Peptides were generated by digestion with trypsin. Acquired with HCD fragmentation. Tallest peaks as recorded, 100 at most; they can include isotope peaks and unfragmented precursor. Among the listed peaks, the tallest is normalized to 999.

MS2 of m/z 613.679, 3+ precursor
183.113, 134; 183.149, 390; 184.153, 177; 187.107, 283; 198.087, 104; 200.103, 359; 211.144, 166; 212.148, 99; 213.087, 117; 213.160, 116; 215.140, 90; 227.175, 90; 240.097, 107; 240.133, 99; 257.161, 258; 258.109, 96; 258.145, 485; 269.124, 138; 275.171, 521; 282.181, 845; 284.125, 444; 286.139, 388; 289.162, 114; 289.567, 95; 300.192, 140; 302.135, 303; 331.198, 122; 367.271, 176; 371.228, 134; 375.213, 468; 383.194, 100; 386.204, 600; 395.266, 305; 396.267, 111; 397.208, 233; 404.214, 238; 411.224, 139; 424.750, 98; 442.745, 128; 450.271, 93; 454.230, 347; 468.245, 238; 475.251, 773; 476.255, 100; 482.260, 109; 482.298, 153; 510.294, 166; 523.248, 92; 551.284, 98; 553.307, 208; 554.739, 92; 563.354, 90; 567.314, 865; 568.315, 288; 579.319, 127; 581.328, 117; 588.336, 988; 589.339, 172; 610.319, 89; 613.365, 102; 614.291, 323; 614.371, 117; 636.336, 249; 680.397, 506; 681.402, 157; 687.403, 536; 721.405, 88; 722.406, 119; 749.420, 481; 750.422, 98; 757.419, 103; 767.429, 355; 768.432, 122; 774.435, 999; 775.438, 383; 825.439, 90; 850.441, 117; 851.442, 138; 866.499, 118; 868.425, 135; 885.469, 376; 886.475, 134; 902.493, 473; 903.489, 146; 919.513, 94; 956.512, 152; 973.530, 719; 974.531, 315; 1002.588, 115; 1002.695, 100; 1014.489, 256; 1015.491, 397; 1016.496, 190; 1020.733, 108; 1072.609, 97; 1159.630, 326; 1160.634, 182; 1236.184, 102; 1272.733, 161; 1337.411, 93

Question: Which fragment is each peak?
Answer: 275.171 (y2 +QK) | 404.214 (y3 +E) | 475.251 (y4 +A) | 588.336 (y5 +L) | 687.403 (y6 +V) | 774.435 (y7 +S) | 902.493 (y8 +Q) | 973.530 (y9 +A) | 1072.609 (y10 +V) | 1159.630 (y11 +S) | 286.139 (b3 +VAD) | 383.194 (b4 +P) | 454.230 (b5 +A) | 567.314 (b6 +L) | 680.397 (b7 +I) | 767.429 (b8 +S) | 866.499 (b9 +V) | 257.161 (y2-18) | 386.204 (y3-18) | 885.469 (y8-17) | 442.745 (y8-18^2+) | 956.512 (y9-17) | 749.420 (b8-18) | 258.145 (a3) | 187.107 (int. SV) | 200.103 (int. AQ) | 213.087 (int. DP) | 213.160 (int. VL) | 227.175 (int. LI) | 240.097 (int. EQ-18) | 258.109 (int. EQ) | 282.181 (int. PAL) | 284.125 (int. ADP) | 300.192 (int. ISV) | 371.228 (int. ISVA) | 395.266 (int. PALI) | 397.208 (int. DPAL) | 482.298 (int. PALIS) | 396.267 (int. PALI iso1) | 476.255 (y4 iso1) | 568.315 (b6 iso1) | 589.339 (y5 iso1) | 681.402 (b7 iso1) | 750.422 (b8-18 iso1) | 768.432 (b8 iso1) | 775.438 (y7 iso1) | 886.475 (y8-17 iso1) | 903.489 (y8 iso1) | 974.531 (y9 iso1) | 1160.634 (y11 iso1)

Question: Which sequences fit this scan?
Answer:
1. VADPALISVAQSVLAEQK | near certain, 99%

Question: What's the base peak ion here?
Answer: What appears at m/z 774.435 is y7, namely the last 7 residues (SVLAEQK), charge 1+.

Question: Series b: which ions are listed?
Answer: b3, b4, b5, b6, b7, b8 and b9.

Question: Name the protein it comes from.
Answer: DUF1015 domain-containing protein (CT0137, Q8KG31), residues 185 to 202.

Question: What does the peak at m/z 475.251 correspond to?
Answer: The peak at m/z 475.251 is the ion y4, which here means the last 4 residues (AEQK), charge 1+.